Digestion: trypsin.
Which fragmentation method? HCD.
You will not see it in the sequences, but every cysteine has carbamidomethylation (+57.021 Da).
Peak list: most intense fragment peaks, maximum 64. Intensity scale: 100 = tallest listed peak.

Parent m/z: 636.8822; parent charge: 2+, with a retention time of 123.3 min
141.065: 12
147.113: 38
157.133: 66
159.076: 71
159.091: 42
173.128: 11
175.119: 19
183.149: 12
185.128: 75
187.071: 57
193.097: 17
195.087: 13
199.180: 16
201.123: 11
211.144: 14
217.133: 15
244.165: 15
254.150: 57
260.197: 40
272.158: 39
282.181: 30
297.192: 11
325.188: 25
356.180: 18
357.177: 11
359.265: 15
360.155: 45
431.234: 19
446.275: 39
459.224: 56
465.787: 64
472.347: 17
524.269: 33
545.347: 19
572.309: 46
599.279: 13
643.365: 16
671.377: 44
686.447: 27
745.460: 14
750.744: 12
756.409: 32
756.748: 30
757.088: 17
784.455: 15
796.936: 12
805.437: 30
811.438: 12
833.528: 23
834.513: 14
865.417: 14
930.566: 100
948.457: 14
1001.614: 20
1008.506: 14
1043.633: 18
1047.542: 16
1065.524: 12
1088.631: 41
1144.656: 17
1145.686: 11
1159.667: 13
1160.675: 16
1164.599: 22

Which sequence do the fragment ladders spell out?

Precursor record: m/z 636.8822 | charge 2+ | neutral mass 1271.750 Da.

In the y series, reading runs from the C-terminus and begins at water plus a proton (19.018):
y1 147.113: +128.095 = K
y2 260.197: +113.084 = L/I
y3 359.265: +99.068 = V
y4 472.347: +113.082 = L/I
y6 686.447: +214.100 = a gap that may be D + V (this step gives no order)
y7 833.528: +147.081 = F
y8 930.566: +97.038 = P
y9 1001.614: +71.048 = A
y10 1088.631: +87.017 = S
y11 1159.667: +71.036 = A
MH+ - last y ion: 113.09 = L/I

Beginning at a proton (1.007), read the b ions from the N-terminus:
b2 185.128: +184.121 = a gap that may be A + L/I (this step gives no order)
b3 272.158: +87.030 = S

Combined: LASAPF<gap 214.100>LVLK. These steps give only the mass of each gap. Each L may be isoleucine.

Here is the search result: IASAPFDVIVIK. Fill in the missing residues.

Gap 214.100 -> DV (214.095)
Calculated mass 1271.749 Da; observed 1271.750 Da.

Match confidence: 0.99
Ions assigned:
y1 147.113
a2 157.133
b2 185.128
a3 244.165
b3-H2O 254.150
y2 260.197
b3 272.158
b4-H2O 325.188
y3 359.265
internal-PFD 360.155
internal-PFDV 459.224
y8(2+) 465.787
y4 472.347
internal-PFDVI 572.309
internal-PFDVIV 671.377
y6 686.447
y7 833.528
y8 930.566
y9 1001.614
y10 1088.631
y11 1159.667
y11+i 1160.675